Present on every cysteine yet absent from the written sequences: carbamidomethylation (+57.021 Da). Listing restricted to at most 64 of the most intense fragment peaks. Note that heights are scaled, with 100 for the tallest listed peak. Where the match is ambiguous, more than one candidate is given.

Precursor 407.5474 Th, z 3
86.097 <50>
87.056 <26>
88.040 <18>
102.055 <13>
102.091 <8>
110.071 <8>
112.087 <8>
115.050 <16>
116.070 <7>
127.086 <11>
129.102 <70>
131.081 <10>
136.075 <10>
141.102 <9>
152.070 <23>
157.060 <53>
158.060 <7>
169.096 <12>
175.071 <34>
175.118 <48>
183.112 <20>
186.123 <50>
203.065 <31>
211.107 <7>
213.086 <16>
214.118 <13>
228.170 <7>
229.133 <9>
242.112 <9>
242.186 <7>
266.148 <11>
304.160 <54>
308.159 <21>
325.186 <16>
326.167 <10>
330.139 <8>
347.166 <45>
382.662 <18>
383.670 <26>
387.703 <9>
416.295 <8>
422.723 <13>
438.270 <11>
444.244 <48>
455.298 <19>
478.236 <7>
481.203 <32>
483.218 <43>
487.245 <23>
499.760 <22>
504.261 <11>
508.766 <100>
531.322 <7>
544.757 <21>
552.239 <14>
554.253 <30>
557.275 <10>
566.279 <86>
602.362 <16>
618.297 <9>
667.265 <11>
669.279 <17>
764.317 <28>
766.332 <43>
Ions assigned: -
Peptide candidates: no reliable match
Neutral mass: 1219.620 Da

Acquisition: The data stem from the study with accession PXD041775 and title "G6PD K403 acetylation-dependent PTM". The biological material was derived from Homo sapiens. Conditions of this sample: strain: HEK293T; material: immunoprecipitated Flag-tagged G6PD (gel band); extract: anti-Flag immunoprecipitation, in-gel tryptic digest. Protease: trypsin. Spectra were acquired by HCD fragmentation; the instrument was Q Exactive.